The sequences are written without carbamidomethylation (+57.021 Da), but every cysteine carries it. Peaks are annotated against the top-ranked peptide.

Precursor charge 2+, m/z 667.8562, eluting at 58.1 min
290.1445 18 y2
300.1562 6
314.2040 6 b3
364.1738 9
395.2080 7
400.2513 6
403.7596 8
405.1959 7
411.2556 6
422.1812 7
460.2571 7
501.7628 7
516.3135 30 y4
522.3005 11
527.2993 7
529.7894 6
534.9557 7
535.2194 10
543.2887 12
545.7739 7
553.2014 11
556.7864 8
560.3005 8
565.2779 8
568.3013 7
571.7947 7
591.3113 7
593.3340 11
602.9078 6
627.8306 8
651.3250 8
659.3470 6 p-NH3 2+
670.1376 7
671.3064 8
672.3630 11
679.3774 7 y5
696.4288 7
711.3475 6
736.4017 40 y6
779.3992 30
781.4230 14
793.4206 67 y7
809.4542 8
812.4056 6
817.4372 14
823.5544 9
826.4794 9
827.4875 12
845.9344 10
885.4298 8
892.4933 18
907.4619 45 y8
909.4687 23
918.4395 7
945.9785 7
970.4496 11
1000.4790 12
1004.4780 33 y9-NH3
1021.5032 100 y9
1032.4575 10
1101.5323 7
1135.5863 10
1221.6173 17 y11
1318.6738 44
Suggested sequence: LSINNGGYILDR - 99%
Chemical formula: C58H95N17O19
Theoretical neutral mass: 1333.6990 Da
Precursor mass error: -0.9 ppm
Explained intensity: 41%
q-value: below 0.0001
From protein: Galactose binding lectin domain-containing protein (SAMN05444388_1275, A0A1M5WA12)
Protein positions: 468-479
Species: Flavobacterium johnsoniae
Neutral mass: 1333.698 Da
Residues the ladder does not order: S2-I3, D11-R12

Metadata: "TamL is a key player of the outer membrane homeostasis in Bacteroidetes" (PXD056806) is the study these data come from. Species: Flavobacterium johnsoniae. Conditions of this sample: medium: CYE medium. Digestion of the proteins employed trypsin. Which instrument? timsTOF Pro.